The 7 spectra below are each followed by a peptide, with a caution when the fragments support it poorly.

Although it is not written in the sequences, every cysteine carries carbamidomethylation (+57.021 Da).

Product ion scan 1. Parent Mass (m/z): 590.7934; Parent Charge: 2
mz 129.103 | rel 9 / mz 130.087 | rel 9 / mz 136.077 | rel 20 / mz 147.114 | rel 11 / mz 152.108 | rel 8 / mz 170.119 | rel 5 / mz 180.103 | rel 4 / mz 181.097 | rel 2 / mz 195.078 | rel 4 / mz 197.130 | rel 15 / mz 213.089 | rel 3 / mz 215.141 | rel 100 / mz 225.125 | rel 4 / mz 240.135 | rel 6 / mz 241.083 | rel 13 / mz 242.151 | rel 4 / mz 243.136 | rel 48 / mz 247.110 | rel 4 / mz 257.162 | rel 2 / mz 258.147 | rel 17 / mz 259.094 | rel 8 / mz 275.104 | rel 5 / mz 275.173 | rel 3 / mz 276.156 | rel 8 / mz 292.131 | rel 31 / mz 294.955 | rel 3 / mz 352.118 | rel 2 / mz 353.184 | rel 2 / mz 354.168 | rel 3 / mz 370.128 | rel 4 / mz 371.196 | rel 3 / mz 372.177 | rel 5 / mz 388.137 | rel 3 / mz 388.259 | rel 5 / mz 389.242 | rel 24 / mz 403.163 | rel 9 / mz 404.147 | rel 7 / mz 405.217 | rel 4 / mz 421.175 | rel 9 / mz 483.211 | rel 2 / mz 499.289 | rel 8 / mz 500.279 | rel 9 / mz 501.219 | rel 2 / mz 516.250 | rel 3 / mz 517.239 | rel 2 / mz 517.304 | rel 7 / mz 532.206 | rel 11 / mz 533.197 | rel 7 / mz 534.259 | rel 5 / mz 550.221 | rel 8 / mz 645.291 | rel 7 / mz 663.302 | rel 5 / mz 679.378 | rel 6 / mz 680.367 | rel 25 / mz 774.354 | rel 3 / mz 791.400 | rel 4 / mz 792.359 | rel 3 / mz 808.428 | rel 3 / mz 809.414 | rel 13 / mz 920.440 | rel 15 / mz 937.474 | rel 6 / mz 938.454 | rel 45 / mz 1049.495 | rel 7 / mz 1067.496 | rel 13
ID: LEEEYQIQ(deam)K
Match probability: 60%
Other possibilities: LEEEYQ(deam)IQK (prob. 40%)
Localization is not certain.
Assignments for the leading candidate: 215.141 (a2) | 243.136 (b2) | 938.454 (y7) | 292.131 (internal YQ) | 680.367 (y5) | 389.242 (y3) | 136.077 (Imm-Y) | 258.147 (y2-H2O) | 920.440 (y7-H2O) | 809.414 (y6) | 241.083 (internal EE-H2O) | 1067.496 (y8) | 147.114 (y1) | 403.163 (internal EYQ-H2O) | 500.279 (y4-NH3) | 421.175 (internal EYQ) | 129.103 (y1-H2O) | 130.087 (y1-NH3) | 276.156 (y2) | 259.094 (internal EE) | 550.221 (internal EEYQ) | 499.289 (y4-H2O) | 517.304 (y4) | 1049.495 (y8-H2O) | 372.177 (b3) | 534.259 (internal EYQI) | 370.128 (internal EEE-H2O) | 242.151 (internal QI) | 791.400 (y6-H2O) | 405.217 (internal YQI) | 225.125 (b2-H2O) | 354.168 (b3-H2O) | 371.196 (internal QIQ(deam)) | 388.137 (internal EEE) | 483.211 (b4-H2O) | 501.219 (b4)

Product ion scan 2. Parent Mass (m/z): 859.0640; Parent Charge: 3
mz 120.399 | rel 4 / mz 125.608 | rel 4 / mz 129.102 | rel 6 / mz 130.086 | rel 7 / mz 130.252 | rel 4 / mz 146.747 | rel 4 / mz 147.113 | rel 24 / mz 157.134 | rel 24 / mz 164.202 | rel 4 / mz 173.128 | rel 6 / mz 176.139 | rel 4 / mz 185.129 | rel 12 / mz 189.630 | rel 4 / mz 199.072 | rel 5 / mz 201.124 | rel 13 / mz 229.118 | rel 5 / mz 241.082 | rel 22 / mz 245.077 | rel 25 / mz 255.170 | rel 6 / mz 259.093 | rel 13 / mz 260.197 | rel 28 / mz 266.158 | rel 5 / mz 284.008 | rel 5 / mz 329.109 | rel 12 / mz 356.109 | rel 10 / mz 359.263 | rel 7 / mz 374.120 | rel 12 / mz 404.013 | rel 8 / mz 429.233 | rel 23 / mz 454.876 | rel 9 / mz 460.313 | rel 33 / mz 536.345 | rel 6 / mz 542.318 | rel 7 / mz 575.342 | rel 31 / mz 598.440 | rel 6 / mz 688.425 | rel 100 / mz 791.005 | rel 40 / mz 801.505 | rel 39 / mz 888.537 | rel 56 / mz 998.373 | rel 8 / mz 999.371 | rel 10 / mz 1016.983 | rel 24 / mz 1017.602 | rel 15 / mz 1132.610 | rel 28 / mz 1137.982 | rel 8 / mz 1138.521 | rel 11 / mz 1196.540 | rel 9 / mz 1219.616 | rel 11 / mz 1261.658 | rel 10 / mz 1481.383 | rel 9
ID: (ac)-AIPAGCGDEEEEEEESILDTVLK
Match probability: 90%
Other possibilities: -
Molecular formula: C107H171N25O46S
Backbone bonds with an ion: 9 of 22
Residues whose order the peaks leave open: A1-E14
Assignments: 688.425 (y6) | 888.537 (y8) | 801.505 (y7) | 460.313 (y4) | 575.342 (y5) | 260.197 (y2) | 245.077 (internal DE) | 147.113 (y1) | 429.233 (internal SILD) | 241.082 (internal EE-H2O) | 1017.602 (y9) | 259.093 (internal EE) | 201.124 (internal SI) | 374.120 (internal DEE) | 356.109 (internal DEE-H2O) | 130.086 (y1-NH3) | 359.263 (y3) | 173.128 (internal SI-CO) | 129.102 (y1-H2O) | 229.118 (internal LD)

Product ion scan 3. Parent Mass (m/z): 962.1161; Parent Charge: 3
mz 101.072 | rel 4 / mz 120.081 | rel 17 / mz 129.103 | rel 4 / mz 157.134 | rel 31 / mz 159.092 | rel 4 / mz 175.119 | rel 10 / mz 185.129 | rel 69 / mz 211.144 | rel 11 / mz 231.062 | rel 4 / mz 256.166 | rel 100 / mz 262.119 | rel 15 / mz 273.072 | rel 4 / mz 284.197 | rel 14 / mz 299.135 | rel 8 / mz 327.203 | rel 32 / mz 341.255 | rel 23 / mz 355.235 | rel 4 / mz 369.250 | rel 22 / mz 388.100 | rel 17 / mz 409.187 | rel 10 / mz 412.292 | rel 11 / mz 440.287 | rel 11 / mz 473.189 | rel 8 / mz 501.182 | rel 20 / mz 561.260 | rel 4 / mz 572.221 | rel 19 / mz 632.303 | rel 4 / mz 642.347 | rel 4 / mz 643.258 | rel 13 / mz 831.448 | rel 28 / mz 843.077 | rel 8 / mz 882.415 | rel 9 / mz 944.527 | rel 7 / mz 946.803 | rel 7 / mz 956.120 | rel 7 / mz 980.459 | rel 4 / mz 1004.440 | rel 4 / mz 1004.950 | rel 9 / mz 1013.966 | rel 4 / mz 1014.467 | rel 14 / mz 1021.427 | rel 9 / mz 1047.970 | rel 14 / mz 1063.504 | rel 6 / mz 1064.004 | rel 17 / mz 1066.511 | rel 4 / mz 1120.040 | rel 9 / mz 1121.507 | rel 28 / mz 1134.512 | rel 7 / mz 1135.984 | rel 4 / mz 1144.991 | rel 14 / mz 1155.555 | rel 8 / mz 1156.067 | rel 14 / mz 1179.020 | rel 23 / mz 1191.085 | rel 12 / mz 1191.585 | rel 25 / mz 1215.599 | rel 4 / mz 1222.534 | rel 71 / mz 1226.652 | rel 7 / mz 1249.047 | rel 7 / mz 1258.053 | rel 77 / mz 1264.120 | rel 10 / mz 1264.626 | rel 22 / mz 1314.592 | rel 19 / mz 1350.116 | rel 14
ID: LAALASDFSEDMLQEKIEEMAEQER as its M+1 isotope
Match probability: 90%
Other possibilities: -
Molecular formula: C121H195N31O46S2
Backbone bonds with an ion: 13 of 24
Residues whose order the peaks leave open: L1-A2, S9-D11, M12-K16, E18-M20, E22-E24
Assignments: 256.166 (b3) | 1258.053 (y21++) | 1222.534 (y20++) | 185.129 (b2) | 327.203 (internal AALA) | 157.134 (a2) | 1121.507 (y18++) | 1179.020 (y19++) | 341.255 (a4) | 369.250 (b4) | 1314.592 (y22++) | 120.081 (Imm-F) | 1350.116 (y23++) | 1047.970 (y17++) | 440.287 (b5) | 412.292 (a5) | 175.119 (y1) | 1021.427 (y8) | 882.415 (y14++) | 1134.512 (y9) | 1249.047 (y21-H2O++) | 632.303 (y5) | 101.072 (Imm-Q) | 642.347 (b7) | 561.260 (y4)

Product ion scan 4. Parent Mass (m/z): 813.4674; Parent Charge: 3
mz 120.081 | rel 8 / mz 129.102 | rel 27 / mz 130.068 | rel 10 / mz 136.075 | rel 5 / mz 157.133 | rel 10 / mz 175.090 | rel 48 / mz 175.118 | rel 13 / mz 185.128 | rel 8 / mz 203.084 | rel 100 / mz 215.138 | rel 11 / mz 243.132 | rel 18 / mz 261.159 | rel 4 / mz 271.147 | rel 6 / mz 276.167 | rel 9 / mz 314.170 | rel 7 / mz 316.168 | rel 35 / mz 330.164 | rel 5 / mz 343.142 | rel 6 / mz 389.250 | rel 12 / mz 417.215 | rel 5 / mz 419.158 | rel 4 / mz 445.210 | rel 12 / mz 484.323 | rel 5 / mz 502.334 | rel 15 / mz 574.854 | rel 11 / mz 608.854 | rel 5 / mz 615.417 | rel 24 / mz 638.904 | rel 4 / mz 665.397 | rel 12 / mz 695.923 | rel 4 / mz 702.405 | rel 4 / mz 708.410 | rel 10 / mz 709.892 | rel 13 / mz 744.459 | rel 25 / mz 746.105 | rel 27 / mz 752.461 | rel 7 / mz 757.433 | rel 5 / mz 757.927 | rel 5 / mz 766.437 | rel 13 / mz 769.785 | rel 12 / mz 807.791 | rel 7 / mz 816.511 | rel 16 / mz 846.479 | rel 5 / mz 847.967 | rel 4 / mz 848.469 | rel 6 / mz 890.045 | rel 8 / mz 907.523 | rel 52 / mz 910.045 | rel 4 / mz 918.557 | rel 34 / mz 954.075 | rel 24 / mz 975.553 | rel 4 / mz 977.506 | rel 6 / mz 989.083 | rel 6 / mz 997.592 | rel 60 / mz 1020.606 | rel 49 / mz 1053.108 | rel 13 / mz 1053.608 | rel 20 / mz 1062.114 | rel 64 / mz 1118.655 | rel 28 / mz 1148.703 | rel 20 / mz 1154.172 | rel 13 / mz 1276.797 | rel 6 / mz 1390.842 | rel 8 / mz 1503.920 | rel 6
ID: MAIESAGFKLNKKLYELIITR
Match probability: 99%
Other possibilities: -
Molecular formula: C112H188N28O30S
Backbone bonds with an ion: 20 of 20
Residues whose order the peaks leave open: none
Assignments: 203.084 (b2) | 1062.114 (y18++) | 997.592 (y17++) | 907.523 (y7) | 1020.606 (y8) | 175.090 (a2) | 316.168 (b3) | 918.557 (y15++) | 1118.655 (y19++) | 746.105 (y19+++) | 744.459 (y6) | 954.075 (y16++) | 615.417 (y5) | 1148.703 (y9) | 1053.608 (y18-NH3++) | 243.132 (internal IE) | 816.511 (y13++) | 502.334 (y4) | 1053.108 (y18-H2O++) | 766.437 (b14++) | 175.118 (y1) | 709.892 (b13++) | 1154.172 (y20++) | 769.785 (y20+++) | 389.250 (y3) | 445.210 (b4) | 215.138 (internal IT) | 574.854 (y9++) | 708.410 (y18+++) | 157.133 (internal AI-CO) | 276.167 (y2) | 185.128 (internal AI) | 1390.842 (y11) | 120.081 (Imm-F) | 890.045 (y14++) | 807.791 (precursor-NH3+++) | 752.461 (y12++) | 314.170 (internal AIE) | 1276.797 (y10) | 1503.920 (y12) | 848.469 (b15++ M+1) | 989.083 (y17-NH3++) | 136.075 (Imm-Y) | 417.215 (a4) | 757.927 (b14-NH3++) | 330.164 (internal IES) | 484.323 (y4-H2O) | 757.433 (b14-H2O++) | 847.967 (b15++) | 638.904 (y10++) | 695.923 (y11++) | 910.045 (y15-NH3++)

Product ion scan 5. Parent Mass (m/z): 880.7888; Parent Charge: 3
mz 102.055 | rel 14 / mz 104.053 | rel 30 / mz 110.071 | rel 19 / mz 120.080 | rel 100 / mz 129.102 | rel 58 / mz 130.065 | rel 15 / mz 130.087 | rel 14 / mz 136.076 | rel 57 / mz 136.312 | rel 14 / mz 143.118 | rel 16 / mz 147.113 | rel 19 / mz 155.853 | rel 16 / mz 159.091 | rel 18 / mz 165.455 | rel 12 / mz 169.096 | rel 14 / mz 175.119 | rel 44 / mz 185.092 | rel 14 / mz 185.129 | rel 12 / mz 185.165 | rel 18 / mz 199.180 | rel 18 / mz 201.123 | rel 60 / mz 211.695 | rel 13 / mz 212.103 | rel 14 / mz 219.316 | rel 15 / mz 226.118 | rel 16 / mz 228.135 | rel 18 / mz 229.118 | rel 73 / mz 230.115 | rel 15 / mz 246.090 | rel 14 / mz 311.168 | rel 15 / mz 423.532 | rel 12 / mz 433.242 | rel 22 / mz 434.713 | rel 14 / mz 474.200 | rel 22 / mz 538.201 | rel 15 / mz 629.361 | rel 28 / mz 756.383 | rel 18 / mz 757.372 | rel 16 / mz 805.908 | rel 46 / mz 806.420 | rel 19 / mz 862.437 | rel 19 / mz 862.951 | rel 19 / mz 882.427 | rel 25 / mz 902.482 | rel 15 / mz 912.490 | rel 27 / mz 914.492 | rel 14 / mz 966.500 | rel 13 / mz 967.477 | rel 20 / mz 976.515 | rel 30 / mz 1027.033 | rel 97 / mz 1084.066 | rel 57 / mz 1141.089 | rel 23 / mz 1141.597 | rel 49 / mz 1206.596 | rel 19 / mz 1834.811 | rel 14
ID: IDMNLTDLLGELQRDPWPVTQGK as its M+1 isotope
Match probability: 80%
Other possibilities: something else (prob. 20%)
Assignments: 1027.033 (y18++) | 229.118 (b2) | 201.123 (a2) | 129.102 (y1-H2O) | 805.908 (y14++) | 104.053 (Imm-M) | 976.515 (y17++) | 629.361 (y6) | 912.490 (y8) | 433.242 (y4) | 474.200 (b4) | 147.113 (y1) | 159.091 (Imm-W) | 102.055 (Imm-E) | 130.087 (y1-NH3)

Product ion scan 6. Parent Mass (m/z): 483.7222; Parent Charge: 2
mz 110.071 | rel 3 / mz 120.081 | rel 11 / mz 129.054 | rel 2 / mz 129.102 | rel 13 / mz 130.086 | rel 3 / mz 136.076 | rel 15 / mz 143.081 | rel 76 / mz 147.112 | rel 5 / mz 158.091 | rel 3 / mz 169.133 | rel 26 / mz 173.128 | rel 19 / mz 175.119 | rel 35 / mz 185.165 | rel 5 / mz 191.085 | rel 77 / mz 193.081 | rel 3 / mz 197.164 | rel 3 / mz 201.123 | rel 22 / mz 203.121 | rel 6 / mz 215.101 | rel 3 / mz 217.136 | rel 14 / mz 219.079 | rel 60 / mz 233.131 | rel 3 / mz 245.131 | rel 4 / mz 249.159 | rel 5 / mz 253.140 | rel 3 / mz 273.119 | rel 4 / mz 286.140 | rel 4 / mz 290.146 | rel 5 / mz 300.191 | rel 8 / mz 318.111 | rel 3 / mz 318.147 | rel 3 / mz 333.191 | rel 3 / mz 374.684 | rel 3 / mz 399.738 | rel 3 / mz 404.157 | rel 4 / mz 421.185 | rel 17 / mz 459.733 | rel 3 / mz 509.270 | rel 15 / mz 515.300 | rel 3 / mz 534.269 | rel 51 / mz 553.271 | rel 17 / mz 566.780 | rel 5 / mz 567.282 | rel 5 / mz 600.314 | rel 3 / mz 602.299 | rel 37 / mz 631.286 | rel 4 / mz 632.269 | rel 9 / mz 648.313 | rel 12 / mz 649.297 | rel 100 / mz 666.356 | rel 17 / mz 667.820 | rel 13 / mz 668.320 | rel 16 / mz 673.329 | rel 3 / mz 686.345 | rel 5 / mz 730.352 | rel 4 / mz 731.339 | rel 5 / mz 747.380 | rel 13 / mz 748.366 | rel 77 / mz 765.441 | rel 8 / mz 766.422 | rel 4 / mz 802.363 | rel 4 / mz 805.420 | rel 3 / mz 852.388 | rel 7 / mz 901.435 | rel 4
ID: SMVN(deam)LMDR
Match probability: 99%
Other possibilities: -
Molecular formula: C38H67N11O14S2
Backbone bonds with an ion: 6 of 7
Residues whose order the peaks leave open: S1-M2
Assignments: 649.297 (y5) | 191.085 (a2) | 748.366 (y6) | 219.079 (b2) | 534.269 (y4) | 175.119 (y1) | 421.185 (y3) | 217.136 (internal LM-CO) | 632.269 (y5-NH3) | 731.339 (y6-NH3) | 290.146 (y2) | 730.352 (y6-H2O) | 245.131 (internal LM) | 273.119 (y2-NH3) | 631.286 (y5-H2O) | 404.157 (y3-NH3) | 215.101 (internal VN(deam)) | 158.091 (y1-NH3) | 318.147 (b3) | 374.684 (y6++)

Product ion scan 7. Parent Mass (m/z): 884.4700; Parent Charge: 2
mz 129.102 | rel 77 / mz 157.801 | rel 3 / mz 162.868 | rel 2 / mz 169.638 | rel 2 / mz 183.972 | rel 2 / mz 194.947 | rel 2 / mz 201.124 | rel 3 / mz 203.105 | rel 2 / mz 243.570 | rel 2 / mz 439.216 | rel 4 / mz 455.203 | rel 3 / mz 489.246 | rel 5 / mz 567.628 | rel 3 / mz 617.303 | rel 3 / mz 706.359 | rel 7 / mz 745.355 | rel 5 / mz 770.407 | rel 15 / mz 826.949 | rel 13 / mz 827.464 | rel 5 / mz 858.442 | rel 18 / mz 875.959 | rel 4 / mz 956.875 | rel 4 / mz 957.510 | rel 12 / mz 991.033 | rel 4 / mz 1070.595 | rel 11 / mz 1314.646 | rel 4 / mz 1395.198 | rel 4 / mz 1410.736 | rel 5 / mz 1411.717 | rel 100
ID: DLKPEN(deam)IVLQQGEQR
Match probability: 99%
Other possibilities: -
Molecular formula: C75H126N22O27
Backbone bonds with an ion: 10 of 14
Residues whose order the peaks leave open: E5-N6, G12-R15
Assignments: 1411.717 (y12) | 858.442 (y7) | 770.407 (y13++) | 826.949 (y14++) | 957.510 (y8) | 1070.595 (y9) | 706.359 (y12++) | 745.355 (y6) | 489.246 (y4) | 875.959 (precursor-NH3++) | 1314.646 (y11) | 201.124 (a2) | 617.303 (y5)

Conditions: The sample material stems from Homo sapiens. Digest: trypsin. Method used for fragmentation: HCD.